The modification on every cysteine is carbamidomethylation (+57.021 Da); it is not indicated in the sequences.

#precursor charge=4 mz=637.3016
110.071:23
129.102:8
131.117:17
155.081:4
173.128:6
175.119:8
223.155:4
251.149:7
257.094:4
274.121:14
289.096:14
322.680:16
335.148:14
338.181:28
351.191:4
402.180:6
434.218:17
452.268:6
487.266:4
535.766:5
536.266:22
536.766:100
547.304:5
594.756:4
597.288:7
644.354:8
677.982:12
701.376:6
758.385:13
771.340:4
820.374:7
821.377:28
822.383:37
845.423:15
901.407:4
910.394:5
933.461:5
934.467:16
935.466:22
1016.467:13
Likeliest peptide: LCAGIPDSKKNACNGDSGGPLVCR
Probability: 90%
Competing matches: none in contention
PTMs: only the fixed ones | Calculated mass: 2545.1836 Da | Mass error: -2.5 ppm | Protein: Kallikrein-7 (KLK7, P49862) | Species: Homo sapiens | Order taken from the database: L1-C2, A3-G4, P6-D16, S17-G18
Marked peaks:
110.071:23 "unknown"
129.102:8 "unknown"
131.117:17 "unknown"
155.081:4 "unknown"
173.128:6 "unknown"
175.119:8 "y1"
223.155:4 "unknown"
251.149:7 "unknown"
257.094:4 "unknown"
274.121:14 "b2"
289.096:14 "int(CAG)"
322.680:16 "y5 2+"
335.148:14 "y2"
338.181:28 "unknown"
351.191:4 "y6 2+"
402.180:6 "b4"
434.218:17 "y3"
452.268:6 "unknown"
487.266:4 "unknown"
535.766:5 "unknown"
536.266:22 "unknown"
536.766:100 "unknown"
547.304:5 "y4"
594.756:4 "unknown"
597.288:7 "unknown"
644.354:8 "y5"
677.982:12 "y19 3+"
701.376:6 "y6"
758.385:13 "unknown"
771.340:4 "unknown"
820.374:7 "unknown"
821.377:28 "unknown"
822.383:37 "unknown"
845.423:15 "y8"
901.407:4 "unknown"
910.394:5 "unknown"
933.461:5 "unknown"
934.467:16 "unknown"
935.466:22 "unknown"
1016.467:13 "y19 2+"

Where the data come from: Species: Homo sapiens. Development of a multiplex selected reaction monitoring assay for 15 human tissue kallikreins using synthetic heavy-labeled peptides. Performance was tested on several mass spectrometers and on seminal plasma, sweat and cervico-vaginal fluid. Fragmentation type: HCD.